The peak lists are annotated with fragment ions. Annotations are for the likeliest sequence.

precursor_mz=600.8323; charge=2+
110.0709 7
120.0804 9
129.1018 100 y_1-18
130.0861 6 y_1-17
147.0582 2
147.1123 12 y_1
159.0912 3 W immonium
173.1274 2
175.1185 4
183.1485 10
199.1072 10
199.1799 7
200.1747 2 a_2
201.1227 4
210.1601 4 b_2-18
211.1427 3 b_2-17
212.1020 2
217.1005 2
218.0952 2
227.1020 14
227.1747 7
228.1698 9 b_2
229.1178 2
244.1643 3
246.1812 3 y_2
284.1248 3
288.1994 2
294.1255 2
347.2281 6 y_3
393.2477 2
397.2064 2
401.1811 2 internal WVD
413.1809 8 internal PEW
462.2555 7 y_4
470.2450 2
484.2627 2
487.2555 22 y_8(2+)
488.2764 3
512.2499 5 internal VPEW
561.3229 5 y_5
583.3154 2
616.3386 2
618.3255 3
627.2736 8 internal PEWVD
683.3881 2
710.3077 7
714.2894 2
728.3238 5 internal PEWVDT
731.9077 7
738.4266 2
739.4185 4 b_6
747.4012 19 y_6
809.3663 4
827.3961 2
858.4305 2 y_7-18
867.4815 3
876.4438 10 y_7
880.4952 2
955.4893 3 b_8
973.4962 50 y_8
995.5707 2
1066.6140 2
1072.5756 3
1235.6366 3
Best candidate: KVPEWVDTVK, 0.99
Mods: none
Precursor mass error: -4.1 ppm
Explained intensity: 67%
Bond coverage: 8 of 9
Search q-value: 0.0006
Protein: Small ribosomal subunit protein eS19 (RPS19, P39019)
Protein positions: 29-38
Neutral mass: 1199.650 Da
Termini: one end was not made by the enzyme
Order not fixed by the main ion series: K1-V2

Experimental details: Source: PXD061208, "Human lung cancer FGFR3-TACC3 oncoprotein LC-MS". Taxonomy: Homo sapiens. The sample: strain: A549; material: cell lysate immunoprecipitate; genotype: FGFR3 overexpression; extract: anti-FLAG immunoprecipitation. Proteins were digested with trypsin. Fragmentation by HCD; spectra measured on Orbitrap Exploris 480.